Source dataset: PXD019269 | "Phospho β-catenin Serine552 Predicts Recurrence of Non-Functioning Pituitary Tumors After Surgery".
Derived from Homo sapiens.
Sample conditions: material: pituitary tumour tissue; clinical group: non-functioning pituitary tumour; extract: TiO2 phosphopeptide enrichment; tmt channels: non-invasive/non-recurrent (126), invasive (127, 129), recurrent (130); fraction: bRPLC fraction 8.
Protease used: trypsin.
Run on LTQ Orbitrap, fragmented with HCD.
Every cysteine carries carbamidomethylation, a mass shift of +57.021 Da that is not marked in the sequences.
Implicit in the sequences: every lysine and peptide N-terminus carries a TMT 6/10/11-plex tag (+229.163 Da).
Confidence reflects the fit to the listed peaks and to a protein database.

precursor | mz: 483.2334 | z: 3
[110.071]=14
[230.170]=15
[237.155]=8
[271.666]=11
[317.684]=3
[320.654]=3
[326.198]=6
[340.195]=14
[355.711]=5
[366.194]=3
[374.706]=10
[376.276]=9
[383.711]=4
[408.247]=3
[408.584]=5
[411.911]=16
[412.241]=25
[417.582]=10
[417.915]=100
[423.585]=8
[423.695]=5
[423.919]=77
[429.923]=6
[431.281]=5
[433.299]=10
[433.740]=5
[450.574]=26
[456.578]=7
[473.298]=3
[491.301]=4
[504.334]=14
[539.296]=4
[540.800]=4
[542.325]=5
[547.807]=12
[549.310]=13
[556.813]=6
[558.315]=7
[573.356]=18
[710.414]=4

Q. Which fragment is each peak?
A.
- precursor-H3PO4+++, 450.574
- y4-H3PO4, 573.356
- tag ion, 230.170
- b4-H3PO4++, 340.195
- y3, 504.334
- H immonium, 110.071
- b3-H3PO4++, 271.666
- y2, 433.299
- y1, 376.276
- b2++, 237.155
- y5-H3PO4++, 355.711
- b5-H3PO4++, 423.695
- b3-H3PO4, 542.325
- y5-H3PO4, 710.414
- b3++, 320.654

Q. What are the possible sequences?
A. SRS(+79.97)HS(+79.97)AGK
Confidence: 0.95

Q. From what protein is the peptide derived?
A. Serine/arginine-rich splicing factor 4 (SRSF4, Q08170), residues 257 to 264.

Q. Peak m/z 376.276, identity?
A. m/z 376.276 is assigned as y1, that is, the last residue (K), charge 1+.

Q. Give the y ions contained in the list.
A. y1, y2 and y3.

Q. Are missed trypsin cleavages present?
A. Uncut after R2; total 1.